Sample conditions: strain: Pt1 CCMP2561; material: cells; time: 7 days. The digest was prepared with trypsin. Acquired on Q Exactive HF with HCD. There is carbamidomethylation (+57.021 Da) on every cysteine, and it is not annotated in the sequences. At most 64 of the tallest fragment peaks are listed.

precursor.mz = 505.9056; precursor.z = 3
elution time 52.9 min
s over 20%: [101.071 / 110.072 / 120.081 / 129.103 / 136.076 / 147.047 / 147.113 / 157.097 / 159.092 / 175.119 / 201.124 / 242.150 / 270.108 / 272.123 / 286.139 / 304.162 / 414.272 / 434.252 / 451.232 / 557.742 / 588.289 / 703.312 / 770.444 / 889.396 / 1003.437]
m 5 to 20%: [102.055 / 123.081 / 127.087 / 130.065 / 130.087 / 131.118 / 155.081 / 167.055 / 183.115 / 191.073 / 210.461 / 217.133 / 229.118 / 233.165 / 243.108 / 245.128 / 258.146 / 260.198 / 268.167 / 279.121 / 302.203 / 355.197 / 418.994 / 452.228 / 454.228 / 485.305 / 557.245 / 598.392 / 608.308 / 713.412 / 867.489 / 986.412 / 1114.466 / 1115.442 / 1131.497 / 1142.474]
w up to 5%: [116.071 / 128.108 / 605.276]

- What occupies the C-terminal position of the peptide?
  It is arginine (R).

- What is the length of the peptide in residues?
  It has 12 residues.

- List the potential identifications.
  VGDLQNWDHFER 99%

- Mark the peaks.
  y1 = 175.119, y2 = 304.162, y3 = 451.232, y4 = 588.289, y5 = 703.312, y6 = 889.396, y7 = 1003.437, y8 = 1131.497, b2 = 157.097, b3 = 272.123, y7-NH3 = 986.412, y8-NH3 = 1114.466, y8-H2O^2+ = 557.245, y8-NH3^2+ = 557.742, a2 = 129.103, int(DL-CO) = 201.124, int(DL) = 229.118, int(LQ) = 242.150, int(QN) = 243.108, int(GDL) = 286.139, Imm-Q = 101.071, Imm-E = 102.055, Imm-H = 110.072, Imm-F = 120.081, Imm-W = 159.092